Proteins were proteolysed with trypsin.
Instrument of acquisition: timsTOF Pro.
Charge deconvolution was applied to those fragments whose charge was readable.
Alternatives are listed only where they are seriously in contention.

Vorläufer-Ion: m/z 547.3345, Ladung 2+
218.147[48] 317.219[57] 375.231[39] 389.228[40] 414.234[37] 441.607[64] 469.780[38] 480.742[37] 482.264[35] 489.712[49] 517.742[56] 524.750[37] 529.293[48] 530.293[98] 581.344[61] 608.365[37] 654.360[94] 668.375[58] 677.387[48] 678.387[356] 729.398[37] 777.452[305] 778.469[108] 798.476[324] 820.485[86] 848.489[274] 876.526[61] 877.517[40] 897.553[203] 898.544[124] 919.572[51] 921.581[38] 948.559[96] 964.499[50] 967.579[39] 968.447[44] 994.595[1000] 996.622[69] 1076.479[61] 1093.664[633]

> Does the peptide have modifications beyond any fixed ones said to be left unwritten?
The answer is no.

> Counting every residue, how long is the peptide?
Number of residues: 10.

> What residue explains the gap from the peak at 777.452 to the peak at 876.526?
The residue matching the gap of 99.074 is valine (V), residue mass 99.068.

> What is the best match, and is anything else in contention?
#1 VPVIRPDVAK (almost certain, 99%)

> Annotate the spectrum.
994.595 y9; 1093.664 prec; 678.387 internal PVIRPD; 798.476 y7; 777.452 b7; 897.553 y8; 876.526 b8; 668.375 y6-NH3; 317.219 y3; 529.293 y5; 218.147 y2; 389.228 b7++; 414.234 y4-H2O

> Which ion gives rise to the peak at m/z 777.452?
At m/z 777.452: b7, corresponding to the first 7 residues (VPVIRPD), charge 1+.

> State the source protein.
Propionyl-CoA carboxylase alpha chain, mitochondrial (Pcca, Q91ZA3), residues 545 to 554.

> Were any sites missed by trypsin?
Missed cleavages: none.

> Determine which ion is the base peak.
m/z 994.595 is identified as y9, representing the last 9 residues (PVIRPDVAK), charge 1+.